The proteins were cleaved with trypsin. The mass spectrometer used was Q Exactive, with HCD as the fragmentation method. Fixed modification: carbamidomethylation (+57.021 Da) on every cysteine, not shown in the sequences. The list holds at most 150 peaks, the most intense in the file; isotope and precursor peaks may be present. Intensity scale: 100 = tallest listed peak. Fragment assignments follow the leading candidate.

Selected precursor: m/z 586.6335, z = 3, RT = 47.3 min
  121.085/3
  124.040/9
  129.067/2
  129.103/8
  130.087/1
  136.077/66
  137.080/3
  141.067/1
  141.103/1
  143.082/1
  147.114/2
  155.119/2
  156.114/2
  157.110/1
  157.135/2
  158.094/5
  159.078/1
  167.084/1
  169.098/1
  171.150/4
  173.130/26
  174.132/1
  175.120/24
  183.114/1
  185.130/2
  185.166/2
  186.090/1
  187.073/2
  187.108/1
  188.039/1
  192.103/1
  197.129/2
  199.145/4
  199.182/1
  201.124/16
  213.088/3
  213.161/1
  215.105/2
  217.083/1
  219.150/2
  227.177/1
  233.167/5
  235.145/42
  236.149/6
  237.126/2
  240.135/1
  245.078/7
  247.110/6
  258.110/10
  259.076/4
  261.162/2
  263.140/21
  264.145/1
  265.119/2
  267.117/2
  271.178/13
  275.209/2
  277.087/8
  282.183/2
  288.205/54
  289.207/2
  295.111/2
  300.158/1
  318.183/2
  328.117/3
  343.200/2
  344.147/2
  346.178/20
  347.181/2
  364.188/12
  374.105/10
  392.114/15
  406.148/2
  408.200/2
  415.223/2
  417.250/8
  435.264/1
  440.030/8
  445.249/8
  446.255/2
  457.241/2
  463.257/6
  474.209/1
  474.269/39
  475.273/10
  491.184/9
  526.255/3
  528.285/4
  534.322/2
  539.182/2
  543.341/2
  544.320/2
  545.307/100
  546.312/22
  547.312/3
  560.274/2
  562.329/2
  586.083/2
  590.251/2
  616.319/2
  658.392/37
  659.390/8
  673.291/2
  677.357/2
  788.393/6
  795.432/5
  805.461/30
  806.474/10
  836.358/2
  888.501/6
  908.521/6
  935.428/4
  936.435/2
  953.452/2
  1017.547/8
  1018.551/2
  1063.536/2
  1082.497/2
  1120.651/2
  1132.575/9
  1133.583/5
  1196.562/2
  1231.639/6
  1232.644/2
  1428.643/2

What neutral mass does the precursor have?
Take the m/z, subtract 1.00728, multiply what remains by 3, and you get 1756.879 Da.

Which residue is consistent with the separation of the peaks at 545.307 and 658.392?
The match is leucine or isoleucine (L/I): gap 113.085, residue mass 113.084.

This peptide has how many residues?
It contains 15 residues.

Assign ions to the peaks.
545.307 (y5), 136.077 (immonium Y), 288.205 (y2), 235.145 (a2), 474.269 (y4), 658.392 (y6), 805.461 (y7), 173.130 (int TV-CO), 175.120 (y1), 546.312 (y5 M+1), 263.140 (b2), 346.178 (b3-H2O), 201.124 (int TV), 392.114 (int DEM(ox)), 271.178 (y2-NH3), 364.188 (b3), 258.110 (int AGE), 374.105 (int DEM(ox)-H2O), 475.273 (y4 M+1), 491.184 (int VDEM(ox)), 1132.575 (y10-CH4SO), 417.250 (y3), 445.249 (b4-H2O), 1017.547 (y9-CH4SO), 277.087 (int EM(ox)), 659.390 (y6 M+1), 245.078 (int DE), 463.257 (b4), 1231.639 (y11-CH4SO), 247.110 (int YT-H2O), 888.501 (y8-CH4SO), 788.393 (b7-H2O), 236.149 (a2 M+1), 1133.583 (y10-CH4SO M+1), 158.094 (y1-NH3), 233.167 (int FL-CO), 259.076 (int EM(ox)-H2O), 935.428 (b8-H2O), 199.145 (int VV), 171.150 (int VV-CO), 528.285 (y5-NH3), 137.080 (immonium Y M+1), 547.312 (y5 M+2), 544.320 (b5-H2O), 408.200 (int M(ox)FL), 157.135 (int LA-CO), 289.207 (y2 M+1), 1082.497 (b9-H2O), 267.117 (int M(ox)F-CO), 1232.644 (y11-CH4SO M+1), 1018.551 (y9-CH4SO M+1), 936.435 (b8-H2O M+1), 344.147 (int VDE), 347.181 (b3-H2O M+1), 539.182 (int DEM(ox)F), 187.073 (int GE), 129.067 (int AG), 261.162 (int FL), 415.223 (int TVVD), 215.105 (int VD), 457.241 (y4-NH3), 1196.562 (y10), 1063.536 (y9-H2O), 237.126 (int YT-CO), 446.255 (b4-H2O M+1), 295.111 (int M(ox)F), 265.119 (int YT), 677.357 (b6), 562.329 (b5), 185.130 (int LA), 435.264 (a4), 187.108 (int VD-CO), 183.114 (int TV-H2O), 174.132 (int TV-CO M+1), 217.083 (int DE-CO), 264.145 (b2 M+1), 300.158 (int GEI), 159.078 (int GE-CO), 157.110 (y1-H2O)

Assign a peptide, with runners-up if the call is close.
VYTVVDEM(ox)FLAGEIR [firm]

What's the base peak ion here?
m/z 545.307 is due to y5, that is, the last 5 residues (AGEIR), charge 1+.

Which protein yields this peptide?
AP-2 complex subunit sigma (AP2S1, P53680), residues 110 to 124.